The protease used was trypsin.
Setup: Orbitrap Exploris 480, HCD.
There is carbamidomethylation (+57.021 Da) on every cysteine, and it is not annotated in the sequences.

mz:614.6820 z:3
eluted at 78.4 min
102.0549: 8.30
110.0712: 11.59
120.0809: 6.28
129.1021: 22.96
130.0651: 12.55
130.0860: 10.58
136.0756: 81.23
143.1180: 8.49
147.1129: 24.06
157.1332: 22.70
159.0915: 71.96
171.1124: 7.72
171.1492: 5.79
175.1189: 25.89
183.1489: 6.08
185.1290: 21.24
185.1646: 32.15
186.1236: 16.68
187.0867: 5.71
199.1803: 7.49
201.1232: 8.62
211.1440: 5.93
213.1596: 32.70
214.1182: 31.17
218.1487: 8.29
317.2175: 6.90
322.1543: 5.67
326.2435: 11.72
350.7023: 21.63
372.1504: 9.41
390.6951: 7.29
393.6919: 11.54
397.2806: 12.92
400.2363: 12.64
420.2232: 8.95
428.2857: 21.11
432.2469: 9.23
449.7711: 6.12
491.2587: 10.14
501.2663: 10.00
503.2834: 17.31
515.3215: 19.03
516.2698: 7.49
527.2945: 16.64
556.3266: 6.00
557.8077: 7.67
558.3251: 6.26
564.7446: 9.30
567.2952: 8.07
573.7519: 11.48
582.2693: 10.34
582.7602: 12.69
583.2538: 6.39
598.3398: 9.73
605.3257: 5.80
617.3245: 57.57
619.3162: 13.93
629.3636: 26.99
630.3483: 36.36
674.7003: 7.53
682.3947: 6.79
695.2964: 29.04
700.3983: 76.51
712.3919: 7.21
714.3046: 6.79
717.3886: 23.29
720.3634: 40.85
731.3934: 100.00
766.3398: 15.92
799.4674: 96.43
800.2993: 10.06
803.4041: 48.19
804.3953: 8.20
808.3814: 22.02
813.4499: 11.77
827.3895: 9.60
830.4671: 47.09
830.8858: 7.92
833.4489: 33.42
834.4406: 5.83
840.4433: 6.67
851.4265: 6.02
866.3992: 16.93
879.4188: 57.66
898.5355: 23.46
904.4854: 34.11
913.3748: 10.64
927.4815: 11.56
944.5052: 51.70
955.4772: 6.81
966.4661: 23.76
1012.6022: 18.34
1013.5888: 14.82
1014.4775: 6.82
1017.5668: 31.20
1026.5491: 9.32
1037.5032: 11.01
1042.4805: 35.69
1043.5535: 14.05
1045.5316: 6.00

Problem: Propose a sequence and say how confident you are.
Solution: KGGATTIAVVNVTDSPLAK
Assignment confidence: confident

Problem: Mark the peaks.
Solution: 129.1021 -> y1-H2O; 130.0860 -> y1-NH3; 147.1129 -> y1; 186.1236 -> b2; 201.1232 -> y2-NH3; 218.1487 -> y2; 350.7023 -> b8++; 400.2363 -> b9++; 428.2857 -> y4; 449.7711 -> b10++; 515.3215 -> y5; 556.3266 -> b12++; 598.3398 -> b13-NH3++; 629.3636 -> b7; 630.3483 -> y6; 682.3947 -> b8-H2O; 700.3983 -> b8; 731.3934 -> y7; 799.4674 -> b9; 830.4671 -> y8; 898.5355 -> b10; 927.4815 -> y9-NH3; 944.5052 -> y9; 1026.5491 -> y10-NH3
Another precursor seems to contribute: LAEEHDLAYWNADAVK [z=3] - 185.1290 -> b2; 317.2175 -> y3; 432.2469 -> y4; 503.2834 -> y5; 617.3245 -> y6; 695.2964 -> b6; 803.4041 -> y7; 808.3814 -> b7; 879.4188 -> b8; 966.4661 -> y8; 1037.5032 -> y9; 1042.4805 -> b9